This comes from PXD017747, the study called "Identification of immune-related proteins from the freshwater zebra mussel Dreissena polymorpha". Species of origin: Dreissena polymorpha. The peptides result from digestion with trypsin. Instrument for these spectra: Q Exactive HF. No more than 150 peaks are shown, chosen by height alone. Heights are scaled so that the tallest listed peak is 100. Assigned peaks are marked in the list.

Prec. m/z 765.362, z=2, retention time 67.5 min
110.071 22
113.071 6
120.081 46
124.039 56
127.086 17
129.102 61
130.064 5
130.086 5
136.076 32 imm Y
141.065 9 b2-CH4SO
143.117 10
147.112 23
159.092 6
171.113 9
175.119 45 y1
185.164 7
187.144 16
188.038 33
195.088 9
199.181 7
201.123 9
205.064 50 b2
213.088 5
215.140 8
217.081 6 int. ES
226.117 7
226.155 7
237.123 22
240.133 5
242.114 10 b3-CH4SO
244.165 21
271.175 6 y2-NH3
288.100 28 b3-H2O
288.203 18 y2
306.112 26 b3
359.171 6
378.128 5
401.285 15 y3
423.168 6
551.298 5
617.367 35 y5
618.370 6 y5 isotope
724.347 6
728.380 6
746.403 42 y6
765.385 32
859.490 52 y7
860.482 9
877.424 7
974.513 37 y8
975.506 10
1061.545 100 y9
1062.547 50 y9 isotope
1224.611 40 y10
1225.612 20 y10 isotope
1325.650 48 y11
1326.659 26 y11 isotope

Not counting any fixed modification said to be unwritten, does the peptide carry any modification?
Yes, it bears oxidation on M2.

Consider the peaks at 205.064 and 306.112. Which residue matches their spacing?
Subtraction gives 101.048, which matches the residue mass of threonine (T) (101.048).

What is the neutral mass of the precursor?
1528.709 Da = 2 × (m/z − 1.00728).

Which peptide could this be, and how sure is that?
1. GM[Oxidation]TYSDLESELIR, probability 99%

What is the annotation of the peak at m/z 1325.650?
What appears at m/z 1325.650 is y11, namely the last 11 residues (TYSDLESELIR), charge 1+.